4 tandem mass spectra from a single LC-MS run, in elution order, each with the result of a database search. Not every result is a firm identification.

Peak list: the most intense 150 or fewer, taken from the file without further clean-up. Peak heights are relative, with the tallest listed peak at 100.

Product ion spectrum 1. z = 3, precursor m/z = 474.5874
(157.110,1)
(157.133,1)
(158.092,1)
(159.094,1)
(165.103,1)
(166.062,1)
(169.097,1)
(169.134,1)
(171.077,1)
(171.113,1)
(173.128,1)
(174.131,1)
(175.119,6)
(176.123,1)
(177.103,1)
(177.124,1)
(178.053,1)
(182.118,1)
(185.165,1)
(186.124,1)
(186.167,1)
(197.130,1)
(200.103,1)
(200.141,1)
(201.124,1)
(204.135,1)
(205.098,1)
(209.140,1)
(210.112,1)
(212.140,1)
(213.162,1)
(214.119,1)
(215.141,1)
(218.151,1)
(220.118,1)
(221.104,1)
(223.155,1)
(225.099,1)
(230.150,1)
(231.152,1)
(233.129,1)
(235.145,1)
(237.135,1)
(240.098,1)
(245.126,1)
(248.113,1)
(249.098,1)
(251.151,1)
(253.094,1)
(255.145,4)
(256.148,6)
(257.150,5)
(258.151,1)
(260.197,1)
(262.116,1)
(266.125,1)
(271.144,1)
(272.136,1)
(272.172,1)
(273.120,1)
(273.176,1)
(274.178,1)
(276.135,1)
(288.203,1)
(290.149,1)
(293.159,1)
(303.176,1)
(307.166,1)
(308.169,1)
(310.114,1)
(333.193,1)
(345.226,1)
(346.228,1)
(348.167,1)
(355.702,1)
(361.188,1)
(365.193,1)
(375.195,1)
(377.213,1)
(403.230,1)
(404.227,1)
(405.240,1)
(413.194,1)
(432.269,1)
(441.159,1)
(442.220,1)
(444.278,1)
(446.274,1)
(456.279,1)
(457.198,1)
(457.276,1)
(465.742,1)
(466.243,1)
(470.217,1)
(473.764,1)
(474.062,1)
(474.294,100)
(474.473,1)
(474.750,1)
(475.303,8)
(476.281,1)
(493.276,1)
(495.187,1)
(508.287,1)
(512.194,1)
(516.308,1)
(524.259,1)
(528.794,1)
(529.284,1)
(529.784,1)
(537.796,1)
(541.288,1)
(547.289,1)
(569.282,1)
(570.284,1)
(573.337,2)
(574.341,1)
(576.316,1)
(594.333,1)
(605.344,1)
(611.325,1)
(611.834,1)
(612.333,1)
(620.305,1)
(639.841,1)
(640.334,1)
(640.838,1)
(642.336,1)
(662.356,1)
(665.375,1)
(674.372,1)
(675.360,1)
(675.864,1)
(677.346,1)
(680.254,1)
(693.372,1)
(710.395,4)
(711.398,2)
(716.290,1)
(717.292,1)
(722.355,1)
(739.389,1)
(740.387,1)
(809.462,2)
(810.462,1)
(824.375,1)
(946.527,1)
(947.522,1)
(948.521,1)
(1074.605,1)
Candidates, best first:
- AAGFQHVHGLLDR as its M+1 isotope [0.99]
Annotation: 157.11 -> y1-H2O | 158.09 -> y1-NH3 | 175.12 -> y1 | 176.12 -> y1 13C | 200.10 -> b3 | 272.14 -> y2-H2O | 273.12 -> y2-NH3 | 276.14 -> int AGF | 290.15 -> y2 | 355.70 -> y6^2 | 365.19 -> int QHV | 403.23 -> y3 | 405.24 -> y7^2 | 413.19 -> int FQH | 470.22 -> int GFQH | 516.31 -> y4 | 528.79 -> y9-H2O^2 | 529.28 -> y9-NH3^2 | 529.78 -> y9-NH3^2 13C | 537.80 -> y9^2 | 573.34 -> y5 | 574.34 -> y5 13C | 611.33 -> y10^2 | 639.84 -> y11^2 | 675.36 -> y12^2 | 675.86 -> y12^2 13C | 693.37 -> y6-NH3 | 710.40 -> y6 | 711.40 -> y6 13C | 809.46 -> y7 | 810.46 -> y7 13C | 946.53 -> y8 | 947.52 -> y8 13C | 948.52 -> y8 13C2

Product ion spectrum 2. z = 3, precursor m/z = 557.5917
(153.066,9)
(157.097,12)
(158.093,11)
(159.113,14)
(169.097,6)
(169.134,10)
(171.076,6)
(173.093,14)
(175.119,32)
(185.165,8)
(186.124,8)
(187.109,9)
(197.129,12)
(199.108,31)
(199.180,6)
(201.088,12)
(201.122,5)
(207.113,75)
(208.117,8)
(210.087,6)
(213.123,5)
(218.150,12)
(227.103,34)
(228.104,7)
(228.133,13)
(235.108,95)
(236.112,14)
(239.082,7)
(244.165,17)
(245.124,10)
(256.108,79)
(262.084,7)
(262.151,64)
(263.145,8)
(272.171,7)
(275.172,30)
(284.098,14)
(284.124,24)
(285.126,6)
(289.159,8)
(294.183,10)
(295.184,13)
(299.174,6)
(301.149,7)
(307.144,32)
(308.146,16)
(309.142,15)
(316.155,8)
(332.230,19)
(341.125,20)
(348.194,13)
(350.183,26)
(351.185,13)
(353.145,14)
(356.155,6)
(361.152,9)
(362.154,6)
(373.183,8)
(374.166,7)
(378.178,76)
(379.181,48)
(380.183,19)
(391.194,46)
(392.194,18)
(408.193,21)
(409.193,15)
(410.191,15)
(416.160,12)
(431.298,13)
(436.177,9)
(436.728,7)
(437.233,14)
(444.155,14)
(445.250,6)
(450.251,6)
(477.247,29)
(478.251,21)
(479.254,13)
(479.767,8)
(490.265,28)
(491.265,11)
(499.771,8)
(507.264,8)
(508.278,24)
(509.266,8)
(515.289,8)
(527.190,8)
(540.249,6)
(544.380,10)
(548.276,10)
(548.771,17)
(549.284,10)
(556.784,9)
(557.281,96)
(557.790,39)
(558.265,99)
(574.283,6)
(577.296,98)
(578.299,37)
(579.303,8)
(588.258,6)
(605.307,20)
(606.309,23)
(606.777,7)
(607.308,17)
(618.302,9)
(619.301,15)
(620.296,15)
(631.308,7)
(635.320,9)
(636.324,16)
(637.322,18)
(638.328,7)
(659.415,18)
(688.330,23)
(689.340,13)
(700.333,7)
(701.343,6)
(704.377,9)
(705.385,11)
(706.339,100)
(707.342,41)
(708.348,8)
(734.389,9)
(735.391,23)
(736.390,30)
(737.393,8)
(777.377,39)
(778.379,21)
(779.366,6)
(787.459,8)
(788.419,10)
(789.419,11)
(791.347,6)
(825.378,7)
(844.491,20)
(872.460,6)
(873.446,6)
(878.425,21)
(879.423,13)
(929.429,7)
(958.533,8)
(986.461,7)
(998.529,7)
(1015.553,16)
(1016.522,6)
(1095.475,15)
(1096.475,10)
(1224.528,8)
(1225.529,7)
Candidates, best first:
- YALPEGC(+57.02)TAESVESR as its M+2 isotope [0.99]
Annotation: 158.09 -> y1-NH3 | 175.12 -> y1 | 207.11 -> a2 | 208.12 -> a2 13C | 235.11 -> b2 | 236.11 -> b2 13C | 245.12 -> y2-NH3 | 262.15 -> y2 | 284.12 -> int PEG | 285.13 -> int PEG 13C | 348.19 -> b3 | 373.18 -> y3-H2O | 374.17 -> y3-NH3 | 391.19 -> y3 | 392.19 -> y3 13C | 444.16 -> int PEGC(+57.02) | 445.25 -> b4 | 490.27 -> y4 | 491.27 -> y4 13C | 574.28 -> b5 | 577.30 -> y5 | 578.30 -> y5 13C | 579.30 -> y5 13C2 | 631.31 -> b6 | 688.33 -> y6-H2O | 689.34 -> y6-H2O 13C | 706.34 -> y6 | 707.34 -> y6 13C | 708.35 -> y6 13C2 | 777.38 -> y7 | 778.38 -> y7 13C | 791.35 -> b7 | 878.43 -> y8 | 879.42 -> y8 13C | 1095.48 -> y10 | 1096.48 -> y10 13C | 1224.53 -> y11 | 1225.53 -> y11 13C

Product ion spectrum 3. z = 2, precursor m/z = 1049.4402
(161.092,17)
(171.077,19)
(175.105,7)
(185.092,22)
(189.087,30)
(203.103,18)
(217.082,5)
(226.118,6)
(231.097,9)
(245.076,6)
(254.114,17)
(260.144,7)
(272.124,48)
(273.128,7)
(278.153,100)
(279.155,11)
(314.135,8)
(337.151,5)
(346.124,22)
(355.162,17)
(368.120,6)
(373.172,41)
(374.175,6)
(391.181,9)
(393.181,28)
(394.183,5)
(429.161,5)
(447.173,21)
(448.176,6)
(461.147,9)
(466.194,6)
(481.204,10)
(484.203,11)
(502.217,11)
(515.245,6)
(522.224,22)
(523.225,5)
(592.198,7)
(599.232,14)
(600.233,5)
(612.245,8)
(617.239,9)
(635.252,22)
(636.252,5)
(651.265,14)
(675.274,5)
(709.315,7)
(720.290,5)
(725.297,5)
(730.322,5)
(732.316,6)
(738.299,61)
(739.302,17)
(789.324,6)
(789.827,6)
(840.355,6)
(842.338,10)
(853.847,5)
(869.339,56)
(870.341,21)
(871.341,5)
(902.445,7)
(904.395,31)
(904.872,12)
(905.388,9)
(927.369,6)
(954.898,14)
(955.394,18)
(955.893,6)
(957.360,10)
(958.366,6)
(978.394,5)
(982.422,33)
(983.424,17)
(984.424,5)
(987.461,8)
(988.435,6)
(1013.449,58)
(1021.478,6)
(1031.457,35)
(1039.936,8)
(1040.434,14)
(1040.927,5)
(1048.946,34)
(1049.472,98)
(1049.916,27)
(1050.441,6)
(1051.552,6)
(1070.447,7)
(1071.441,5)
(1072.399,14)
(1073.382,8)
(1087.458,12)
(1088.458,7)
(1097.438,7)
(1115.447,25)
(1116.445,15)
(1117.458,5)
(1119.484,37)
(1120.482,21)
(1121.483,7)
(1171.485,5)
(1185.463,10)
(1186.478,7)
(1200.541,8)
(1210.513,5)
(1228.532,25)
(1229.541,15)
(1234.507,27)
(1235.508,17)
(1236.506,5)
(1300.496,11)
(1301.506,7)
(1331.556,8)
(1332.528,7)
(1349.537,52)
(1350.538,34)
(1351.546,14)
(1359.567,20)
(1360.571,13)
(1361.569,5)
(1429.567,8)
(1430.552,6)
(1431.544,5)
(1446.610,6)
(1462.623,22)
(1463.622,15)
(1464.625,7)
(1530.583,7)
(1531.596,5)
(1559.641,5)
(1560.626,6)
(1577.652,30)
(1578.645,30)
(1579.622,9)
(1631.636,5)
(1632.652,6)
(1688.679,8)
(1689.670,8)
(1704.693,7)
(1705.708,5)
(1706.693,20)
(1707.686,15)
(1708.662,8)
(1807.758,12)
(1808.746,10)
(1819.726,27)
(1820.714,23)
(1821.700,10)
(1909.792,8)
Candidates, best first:
- STTTEDIDDHLMSEEDMK as its M+1 isotope [0.99]
Annotation: 161.09 -> a2 | 171.08 -> b2-H2O | 185.09 -> int TT-H2O | 189.09 -> b2 | 203.10 -> int TT | 217.08 -> int SE | 231.10 -> int TE | 245.08 -> int ED | 260.14 -> y2-H2O | 272.12 -> b3-H2O | 273.13 -> b3-H2O 13C | 278.15 -> y2 | 279.16 -> y2 13C | 346.12 -> int TED | 368.12 -> int DDH | 373.17 -> b4-H2O | 374.18 -> b4-H2O 13C | 391.18 -> b4 | 393.18 -> y3 | 394.18 -> y3 13C | 447.17 -> int TTED | 448.18 -> int TTED 13C | 481.20 -> int IDDH | 502.22 -> b5-H2O | 522.22 -> y4 | 523.23 -> y4 13C | 617.24 -> b6-H2O | 635.25 -> b6 | 636.25 -> b6 13C | 651.27 -> y5 | 675.27 -> y11^2 | 720.29 -> y6-H2O | 730.32 -> b7-H2O | 738.30 -> y6 | 739.30 -> y6 13C | 789.32 -> y13^2 | 789.83 -> y13^2 13C | 853.85 -> y14^2 | 869.34 -> y7 | 870.34 -> y7 13C | 871.34 -> y7 13C2 | 954.90 -> y16^2 | 955.39 -> y16^2 13C | 955.89 -> y16^2 13C2 | 978.39 -> b9 | 982.42 -> y8 | 983.42 -> y8 13C | 984.42 -> y8 13C2 | 1039.94 -> prec-H2O^2 | 1040.43 -> prec-NH3^2 | 1040.93 -> prec-NH3^2 13C | 1087.46 -> a10 | 1088.46 -> a10 13C | 1097.44 -> b10-H2O | 1115.45 -> b10 | 1116.45 -> b10 13C | 1117.46 -> b10 13C2 | 1119.48 -> y9 | 1120.48 -> y9 13C | 1121.48 -> y9 13C2 | 1200.54 -> a11 | 1210.51 -> b11-H2O | 1228.53 -> b11 | 1229.54 -> b11 13C | 1234.51 -> y10 | 1235.51 -> y10 13C | 1236.51 -> y10 13C2 | 1349.54 -> y11 | 1350.54 -> y11 13C | 1351.55 -> y11 13C2 | 1359.57 -> b12 | 1360.57 -> b12 13C | 1361.57 -> b12 13C2 | 1446.61 -> b13 | 1462.62 -> y12 | 1463.62 -> y12 13C | 1464.63 -> y12 13C2 | 1559.64 -> y13-H2O | 1560.63 -> y13-NH3 | 1577.65 -> y13 | 1578.65 -> y13 13C | 1688.68 -> y14-H2O | 1689.67 -> y14-H2O 13C | 1704.69 -> b15 | 1705.71 -> b15 13C | 1706.69 -> y14 | 1707.69 -> y14 13C | 1807.76 -> y15 | 1808.75 -> y15 13C | 1819.73 -> b16 | 1820.71 -> b16 13C

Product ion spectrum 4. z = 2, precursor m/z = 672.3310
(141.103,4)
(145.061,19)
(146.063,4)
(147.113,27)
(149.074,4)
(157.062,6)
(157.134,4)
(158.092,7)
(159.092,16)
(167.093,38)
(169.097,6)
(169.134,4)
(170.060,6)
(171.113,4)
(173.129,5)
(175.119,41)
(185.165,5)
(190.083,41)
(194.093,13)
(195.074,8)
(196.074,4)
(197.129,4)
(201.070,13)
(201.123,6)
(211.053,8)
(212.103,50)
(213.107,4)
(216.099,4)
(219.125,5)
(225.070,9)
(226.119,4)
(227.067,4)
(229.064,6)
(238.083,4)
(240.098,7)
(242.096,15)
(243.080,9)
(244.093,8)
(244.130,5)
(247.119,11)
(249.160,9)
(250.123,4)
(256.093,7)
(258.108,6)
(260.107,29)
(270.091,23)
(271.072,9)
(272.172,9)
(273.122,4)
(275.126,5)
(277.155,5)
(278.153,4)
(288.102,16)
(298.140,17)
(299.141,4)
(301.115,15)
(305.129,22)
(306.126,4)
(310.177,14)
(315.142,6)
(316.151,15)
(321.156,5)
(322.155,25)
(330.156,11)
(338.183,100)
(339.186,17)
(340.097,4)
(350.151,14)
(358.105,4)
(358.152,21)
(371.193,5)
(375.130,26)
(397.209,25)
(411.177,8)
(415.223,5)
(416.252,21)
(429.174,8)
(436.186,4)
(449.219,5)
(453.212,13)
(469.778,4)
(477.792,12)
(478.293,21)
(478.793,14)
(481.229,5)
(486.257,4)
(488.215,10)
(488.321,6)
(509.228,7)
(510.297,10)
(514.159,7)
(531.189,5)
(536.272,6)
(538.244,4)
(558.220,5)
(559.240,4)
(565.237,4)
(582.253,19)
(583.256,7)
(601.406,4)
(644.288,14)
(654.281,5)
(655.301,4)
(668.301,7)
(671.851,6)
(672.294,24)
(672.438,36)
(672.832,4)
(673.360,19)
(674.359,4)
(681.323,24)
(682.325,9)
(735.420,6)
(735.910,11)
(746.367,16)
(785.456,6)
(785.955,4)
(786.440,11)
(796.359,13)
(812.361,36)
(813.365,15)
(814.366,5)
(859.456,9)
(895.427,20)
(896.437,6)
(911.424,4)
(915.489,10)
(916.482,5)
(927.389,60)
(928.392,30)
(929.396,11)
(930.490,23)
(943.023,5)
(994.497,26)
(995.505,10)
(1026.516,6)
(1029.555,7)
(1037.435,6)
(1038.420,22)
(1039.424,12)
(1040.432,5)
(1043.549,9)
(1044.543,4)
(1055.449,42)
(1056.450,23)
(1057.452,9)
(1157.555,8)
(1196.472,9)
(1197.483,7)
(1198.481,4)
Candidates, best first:
- (+57.02)-DQQEIYISYK [0.30]
- D(+57.02)QQEIYISYK [0.05]
Annotation for the leading candidate: 145.06 -> a1 | 146.06 -> a1 13C | 147.11 -> y1 | 273.12 -> a2 | 301.12 -> b2 | 310.18 -> y2 | 397.21 -> y3 | 429.17 -> b3 | 510.30 -> y4 | 558.22 -> b4 | 654.28 -> b5-NH3 | 786.44 -> y6 | 915.49 -> y7 | 1026.52 -> y8-NH3 | 1043.55 -> y8 | 1044.54 -> y8 13C

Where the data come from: Species of origin: Bombyx mori. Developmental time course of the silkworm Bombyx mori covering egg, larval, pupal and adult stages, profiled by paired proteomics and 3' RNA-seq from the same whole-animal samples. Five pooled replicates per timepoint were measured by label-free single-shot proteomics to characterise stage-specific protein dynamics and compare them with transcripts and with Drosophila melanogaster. Cryo-milled whole animals lysed in LDS/DTT, short NuPAGE gel run, in-gel trypsin digestion, C18 StageTips; 50 cm C18 nanoLC, Orbitrap Exploris 480, positive mode, top-20 DDA; MaxQuant LFQ. Experimental condition: material: whole animal; time: egg, freshly laid (white); stage: egg. The proteins had been digested by trypsin. Spectra were acquired by HCD fragmentation; the instrument was Orbitrap Exploris 480.